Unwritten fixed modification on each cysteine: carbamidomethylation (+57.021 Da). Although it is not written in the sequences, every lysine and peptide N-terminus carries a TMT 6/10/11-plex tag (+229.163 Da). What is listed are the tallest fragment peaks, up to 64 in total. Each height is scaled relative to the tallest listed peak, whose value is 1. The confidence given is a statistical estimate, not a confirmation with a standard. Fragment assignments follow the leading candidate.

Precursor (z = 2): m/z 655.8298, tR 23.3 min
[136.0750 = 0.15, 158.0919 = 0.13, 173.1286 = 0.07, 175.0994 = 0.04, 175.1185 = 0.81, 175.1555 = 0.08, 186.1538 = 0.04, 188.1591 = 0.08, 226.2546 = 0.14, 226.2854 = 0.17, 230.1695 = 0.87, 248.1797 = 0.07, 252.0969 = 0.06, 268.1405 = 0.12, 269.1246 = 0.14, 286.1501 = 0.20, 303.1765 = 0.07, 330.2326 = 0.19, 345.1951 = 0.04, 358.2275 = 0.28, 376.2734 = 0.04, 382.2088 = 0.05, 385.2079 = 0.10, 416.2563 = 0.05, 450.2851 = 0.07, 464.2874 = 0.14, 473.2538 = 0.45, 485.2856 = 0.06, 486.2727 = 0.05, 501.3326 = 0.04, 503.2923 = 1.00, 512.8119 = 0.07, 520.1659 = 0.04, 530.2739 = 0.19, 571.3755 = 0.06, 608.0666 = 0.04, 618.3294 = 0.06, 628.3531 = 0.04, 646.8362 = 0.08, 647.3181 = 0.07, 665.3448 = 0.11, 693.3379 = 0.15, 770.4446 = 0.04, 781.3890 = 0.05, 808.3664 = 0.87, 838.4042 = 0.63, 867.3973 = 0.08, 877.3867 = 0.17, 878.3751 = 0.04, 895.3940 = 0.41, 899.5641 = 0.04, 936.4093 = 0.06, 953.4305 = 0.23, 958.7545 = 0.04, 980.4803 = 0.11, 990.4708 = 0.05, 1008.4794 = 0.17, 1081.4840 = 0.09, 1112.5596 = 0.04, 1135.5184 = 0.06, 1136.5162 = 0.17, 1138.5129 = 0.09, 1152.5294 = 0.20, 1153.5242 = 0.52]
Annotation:
  175.12 y1
  303.18 y2
  416.26 y3
  503.29 y4
  781.39 y6
  838.40 y7
  953.43 y8
  358.23 b1
  473.25 b2
  530.27 b3
  693.34 b4
  808.37 b5
  895.39 b6
  1008.48 b7
  158.09 y1-NH3
  286.15 y2-NH3
  485.29 y4-H2O
  936.41 y8-NH3
  877.39 b6-H2O
  878.38 b6-NH3
  990.47 b7-H2O
  330.23 a1
  665.34 a4
  867.40 a6
  980.48 a7
  647.32 p-NH3++
  136.08 immonium Y
  230.17 cleaved tag
Putative IDs:
  QDGYDSLQR (confidence 99%)
PTMs: only the fixed ones
Elemental formula: C52[13C]4H88N15[15N]O20
Explained intensity: 70%
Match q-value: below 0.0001
Neutral mass: 1309.645 Da
Residues the ladder does not order: none

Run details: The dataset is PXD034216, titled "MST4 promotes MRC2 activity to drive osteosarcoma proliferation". Sample: Homo sapiens. Conditions of this sample: strain: SaOS-2; material: osteosarcoma cells; tmt mix: MST4 overexpression and empty vector control, three replicates each. The sample was digested using trypsin. The measurements used Orbitrap Fusion as the mass spectrometer and HCD for fragmentation.